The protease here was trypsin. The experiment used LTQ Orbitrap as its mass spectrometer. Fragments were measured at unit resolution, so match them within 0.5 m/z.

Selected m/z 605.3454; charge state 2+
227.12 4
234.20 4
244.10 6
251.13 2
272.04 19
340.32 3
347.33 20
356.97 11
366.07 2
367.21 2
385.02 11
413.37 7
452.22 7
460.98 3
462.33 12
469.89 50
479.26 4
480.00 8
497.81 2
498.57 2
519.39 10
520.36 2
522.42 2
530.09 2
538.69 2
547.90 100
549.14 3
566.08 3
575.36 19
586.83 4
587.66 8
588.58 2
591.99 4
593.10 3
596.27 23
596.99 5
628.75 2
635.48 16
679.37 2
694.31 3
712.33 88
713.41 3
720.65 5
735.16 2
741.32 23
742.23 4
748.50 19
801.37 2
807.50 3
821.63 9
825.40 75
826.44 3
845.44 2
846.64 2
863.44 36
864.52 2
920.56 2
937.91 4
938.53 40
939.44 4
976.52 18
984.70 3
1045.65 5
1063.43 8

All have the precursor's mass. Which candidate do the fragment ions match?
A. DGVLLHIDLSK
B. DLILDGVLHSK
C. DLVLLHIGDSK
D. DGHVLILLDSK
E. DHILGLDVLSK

Answer: A, DGVLLHIDLSK. The counts of b and y ions that match are 20 for A, 4 for B, 6 for C, 11 for D and 8 for E.

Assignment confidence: 99%
Fragment ions:
| m/z | ion |
|---|---|
| 234.20 | y2+ |
| 347.33 | y3+ |
| 462.33 | y4+ |
| 575.36 | y5+ |
| 712.33 | y6+ |
| 356.97 | y6++ |
| 825.40 | y7+ |
| 413.37 | y7++ |
| 938.53 | y8+ |
| 469.89 | y8++ |
| 519.39 | y9++ |
| 547.90 | y10++ |
| 272.04 | b3+ |
| 385.02 | b4+ |
| 635.48 | b6+ |
| 748.50 | b7+ |
| 863.44 | b8+ |
| 976.52 | b9+ |
| 1063.43 | b10+ |
| 694.31 | y6-H2O+ |
| 807.50 | y7-H2O+ |
| 920.56 | y8-H2O+ |
| 367.21 | b4-H2O+ |
| 845.44 | b8-H2O+ |
| 1045.65 | b10-H2O+ |
| 244.10 | a3+ |
| 596.27 | precursor-H2O++ |
| 713.41 | y6+ M+1 |
| 826.44 | y7+ M+1 |
| 864.52 | b8+ M+1 |
| 939.44 | y8+ M+1 |